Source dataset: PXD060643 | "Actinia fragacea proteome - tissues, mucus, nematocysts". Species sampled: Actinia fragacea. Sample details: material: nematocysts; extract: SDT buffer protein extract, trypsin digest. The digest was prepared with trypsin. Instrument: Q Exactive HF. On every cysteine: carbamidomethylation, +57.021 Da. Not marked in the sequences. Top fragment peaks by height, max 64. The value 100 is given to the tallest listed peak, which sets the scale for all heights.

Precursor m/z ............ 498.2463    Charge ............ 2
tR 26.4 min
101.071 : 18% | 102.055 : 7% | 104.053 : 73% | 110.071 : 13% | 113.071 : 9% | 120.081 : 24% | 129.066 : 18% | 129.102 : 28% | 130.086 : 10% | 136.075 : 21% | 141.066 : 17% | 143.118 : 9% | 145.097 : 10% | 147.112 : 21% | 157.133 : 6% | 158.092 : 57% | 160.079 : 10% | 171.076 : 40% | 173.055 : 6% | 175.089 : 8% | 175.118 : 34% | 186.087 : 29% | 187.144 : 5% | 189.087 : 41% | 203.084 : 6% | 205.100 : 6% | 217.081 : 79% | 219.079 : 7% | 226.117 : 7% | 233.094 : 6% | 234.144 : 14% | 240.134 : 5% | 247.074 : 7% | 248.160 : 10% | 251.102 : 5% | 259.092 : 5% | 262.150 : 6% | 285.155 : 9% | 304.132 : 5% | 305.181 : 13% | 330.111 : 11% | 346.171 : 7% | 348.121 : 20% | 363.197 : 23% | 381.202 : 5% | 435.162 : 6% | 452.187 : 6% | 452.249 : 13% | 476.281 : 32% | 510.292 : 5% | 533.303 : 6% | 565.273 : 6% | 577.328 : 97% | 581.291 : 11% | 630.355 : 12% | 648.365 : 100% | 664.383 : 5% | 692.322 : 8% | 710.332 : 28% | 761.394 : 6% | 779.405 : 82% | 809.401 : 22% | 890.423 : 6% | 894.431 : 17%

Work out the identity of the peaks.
[(104.053, "immonium M"), (158.092, "y1-NH3"), (175.089, "int(MA-CO)"), (175.118, "y1"), (189.087, "a2"), (203.084, "int(MA)"), (217.081, "b2"), (219.079, "int(DM-CO)"), (247.074, "int(DM)"), (262.150, "y2"), (304.132, "int(MAT)"), (330.111, "b3-H2O"), (346.171, "y3-NH3"), (348.121, "b3"), (363.197, "y3"), (381.202, "y7-H2O(2+)"), (476.281, "y4"), (577.328, "y5"), (630.355, "y6-H2O"), (648.365, "y6"), (761.394, "y7-H2O"), (779.405, "y7"), (894.431, "y8")]

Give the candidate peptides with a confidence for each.
TDMATLTSR
Confidence: 0.99

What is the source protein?
Glyoxylate reductase/hydroxypyruvate reductase (LOC116287637, A0A6P8H3Z9, Actinia tenebrosa), residues 298 to 306.

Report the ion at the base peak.
m/z 648.365 is assigned as y6, that is, the last 6 residues (ATLTSR), charge 1+.

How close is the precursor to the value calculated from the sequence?
From the calculated m/z, 498.2449, an error of +2.7 ppm follows.